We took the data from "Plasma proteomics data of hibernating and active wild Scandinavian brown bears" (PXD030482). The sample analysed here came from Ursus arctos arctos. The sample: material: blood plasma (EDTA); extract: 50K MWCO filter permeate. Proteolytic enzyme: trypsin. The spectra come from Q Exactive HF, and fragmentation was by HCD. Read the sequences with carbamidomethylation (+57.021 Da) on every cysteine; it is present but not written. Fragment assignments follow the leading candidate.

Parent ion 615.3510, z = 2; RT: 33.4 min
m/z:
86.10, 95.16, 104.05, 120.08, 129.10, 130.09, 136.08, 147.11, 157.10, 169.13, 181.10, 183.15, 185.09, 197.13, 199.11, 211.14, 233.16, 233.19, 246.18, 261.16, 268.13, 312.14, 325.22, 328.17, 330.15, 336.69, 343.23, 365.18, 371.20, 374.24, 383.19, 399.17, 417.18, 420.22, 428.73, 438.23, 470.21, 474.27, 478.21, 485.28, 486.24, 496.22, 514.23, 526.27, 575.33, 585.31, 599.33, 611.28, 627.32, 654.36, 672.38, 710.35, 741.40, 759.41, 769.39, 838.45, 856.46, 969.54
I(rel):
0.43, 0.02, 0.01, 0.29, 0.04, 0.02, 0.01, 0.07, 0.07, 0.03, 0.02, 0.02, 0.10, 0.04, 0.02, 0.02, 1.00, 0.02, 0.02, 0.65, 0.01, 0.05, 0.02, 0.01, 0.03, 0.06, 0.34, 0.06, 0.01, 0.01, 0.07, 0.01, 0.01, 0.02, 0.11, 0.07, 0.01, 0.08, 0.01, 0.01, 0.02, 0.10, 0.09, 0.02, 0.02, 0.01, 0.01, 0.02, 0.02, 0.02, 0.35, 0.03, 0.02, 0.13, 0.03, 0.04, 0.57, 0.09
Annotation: 86.10 (Imm-L/I); 104.05 (Imm-M); 120.08 (Imm-F); 129.10 (y1-H2O); 130.09 (y1-NH3); 147.11 (y1); 157.10 (PS-CO internal); 169.13 (PV-CO internal); 181.10 (PT-H2O internal); 183.15 (IP-CO internal); 185.09 (PS internal); 197.13 (PV internal); 199.11 (PT internal); 211.14 (IP internal); 233.16 (a2); 246.18 (y2); 261.16 (b2); 312.14 (PTM-H2O internal); 325.22 (y3-H2O); 328.17 (MPV internal); 330.15 (PTM internal); 336.69 (y6++); 343.23 (y3); 371.20 (y7-H2O++); 374.24 (b3); 383.19 (PSPT internal); 417.18 (SPTM internal); 420.22 (y8-NH3++); 428.73 (y8++); 474.27 (y4); 485.28 (y9++); 514.23 (PSPTM internal); 526.27 (PTMPV internal); 575.33 (y5); 611.28 (PSPTMP internal); 654.36 (y6-H2O); 672.38 (y6); 741.40 (y7-H2O); 759.41 (y7); 838.45 (y8-H2O); 856.46 (y8); 969.54 (y9)
Possible sequences:
1. FIIPSPTMPVK | firm
Calculated mass: 1228.6890 Da; Explained intensity: 92%; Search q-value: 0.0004; Measured neutral mass: 1228.687 Da